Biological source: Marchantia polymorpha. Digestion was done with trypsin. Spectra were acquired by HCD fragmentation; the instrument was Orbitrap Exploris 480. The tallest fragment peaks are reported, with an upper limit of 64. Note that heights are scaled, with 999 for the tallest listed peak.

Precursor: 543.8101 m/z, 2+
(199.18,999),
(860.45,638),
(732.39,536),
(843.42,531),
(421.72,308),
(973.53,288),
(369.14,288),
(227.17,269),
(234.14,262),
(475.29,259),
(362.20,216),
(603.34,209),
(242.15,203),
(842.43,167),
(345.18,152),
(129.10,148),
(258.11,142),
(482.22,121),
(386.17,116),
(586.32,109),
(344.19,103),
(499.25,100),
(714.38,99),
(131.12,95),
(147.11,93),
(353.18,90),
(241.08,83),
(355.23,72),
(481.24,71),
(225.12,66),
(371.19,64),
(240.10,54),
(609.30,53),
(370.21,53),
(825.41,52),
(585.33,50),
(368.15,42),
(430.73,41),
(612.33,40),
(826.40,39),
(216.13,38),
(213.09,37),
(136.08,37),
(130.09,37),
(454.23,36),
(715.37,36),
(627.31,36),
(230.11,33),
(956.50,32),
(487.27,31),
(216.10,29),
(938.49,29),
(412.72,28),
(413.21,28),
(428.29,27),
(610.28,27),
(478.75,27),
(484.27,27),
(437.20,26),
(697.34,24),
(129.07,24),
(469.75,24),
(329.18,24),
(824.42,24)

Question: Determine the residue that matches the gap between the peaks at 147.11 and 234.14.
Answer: That is a gap of 87.03, so it matches serine (S) (residue mass 87.03).

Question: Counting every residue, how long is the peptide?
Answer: Residues: 9.

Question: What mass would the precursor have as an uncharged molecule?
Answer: Neutral mass: 1085.606 Da; formula: (m/z − 1.00728) × 2.

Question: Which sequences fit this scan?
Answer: {"ILQEQLQSK": 0.99}

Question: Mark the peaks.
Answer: 199.18 a2, 860.45 y7, 732.39 y6, 843.42 y7-NH3, 421.72 y7-H2O 2+, 973.53 y8, 227.17 b2, 234.14 y2, 475.29 y4, 362.20 y3, 603.34 y5, 242.15 int. LQ, 842.43 y7-H2O, 345.18 y3-NH3, 129.10 y1-H2O, 258.11 int. QE, 386.17 int. QEQ, 586.32 y5-NH3, 344.19 y3-H2O, 499.25 int. LQEQ, 714.38 y6-H2O, 147.11 y1, 353.18 int. LQE-H2O, 355.23 b3, 371.19 int. LQE, 240.10 int. QE-H2O, 370.21 int. QLQ, 585.33 y5-H2O, 368.15 int. QEQ-H2O, 430.73 y7 2+, 612.33 b5, 216.13 y2-H2O, 130.09 y1-NH3, 230.11 int. QE-CO, 956.50 y8-NH3, 487.27 y8 2+, 216.10 int. QS, 478.75 y8-NH3 2+, 484.27 b4, 329.18 int. LQS

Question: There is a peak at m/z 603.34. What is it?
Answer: m/z 603.34 is identified as y5, representing the last 5 residues (QLQSK), charge 1+.